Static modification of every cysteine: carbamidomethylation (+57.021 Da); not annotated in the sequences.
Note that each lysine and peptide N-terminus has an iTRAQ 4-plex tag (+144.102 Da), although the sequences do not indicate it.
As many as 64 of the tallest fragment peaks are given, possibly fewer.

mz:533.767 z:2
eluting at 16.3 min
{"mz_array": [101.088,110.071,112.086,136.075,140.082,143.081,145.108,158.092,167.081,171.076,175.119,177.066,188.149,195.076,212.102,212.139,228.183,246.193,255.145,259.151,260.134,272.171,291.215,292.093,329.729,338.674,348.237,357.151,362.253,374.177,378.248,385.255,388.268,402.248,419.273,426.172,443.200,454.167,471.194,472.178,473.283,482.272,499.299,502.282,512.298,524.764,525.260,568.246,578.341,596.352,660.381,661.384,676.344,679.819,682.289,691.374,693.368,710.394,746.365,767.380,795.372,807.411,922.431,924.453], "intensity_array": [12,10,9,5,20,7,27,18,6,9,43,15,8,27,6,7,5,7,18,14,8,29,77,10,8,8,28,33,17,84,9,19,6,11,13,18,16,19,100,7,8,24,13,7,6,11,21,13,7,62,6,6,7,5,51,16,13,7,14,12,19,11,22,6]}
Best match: DD(-h2o)NPNLPR (confidence 0.90)
Calculated mass: 1065.5325 Da
Share of listed intensity explained: 52%
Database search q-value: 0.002
From protein: Albumin (ALB, P02768)
Position in protein: 131-138
Taxon: Homo sapiens
Stretches of unproven order: none
Ion assignments:
112.086: imm(R-NH3)
145.108: tag ion
158.092: y(1)-NH3
175.119: y(1)
212.102: NP internal
255.145: y(2)-NH3
260.134: b(1)
272.171: y(2)
357.151: b(2)
385.255: y(3)
443.200: a(3)
454.167: b(3)-NH3
471.194: b(3)
482.272: y(4)-NH3
499.299: y(4)
524.764: p-H2O++
525.260: p-NH3++
568.246: b(4)
596.352: y(5)
682.289: b(5)
693.368: y(6)-NH3
710.394: y(6)
767.380: a(6)
795.372: b(6)
807.411: y(7)

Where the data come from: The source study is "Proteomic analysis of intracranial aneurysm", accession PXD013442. Sample origin: Homo sapiens. Pooled tissue disrupted in liquid nitrogen, lysed in 0.5% SDS/100 mM TEAB, BCA assay; serum pooled and depleted with MARS-14 column; iTRAQ labelling; LC-MS/MS on LTQ Orbitrap. Conditions of this sample: material: brain vessel tissue; groups in itraq mix: control and three intracranial aneurysm subgroups (pooled). The digestion used trypsin. The measurements used LTQ Orbitrap as the mass spectrometer and HCD for fragmentation.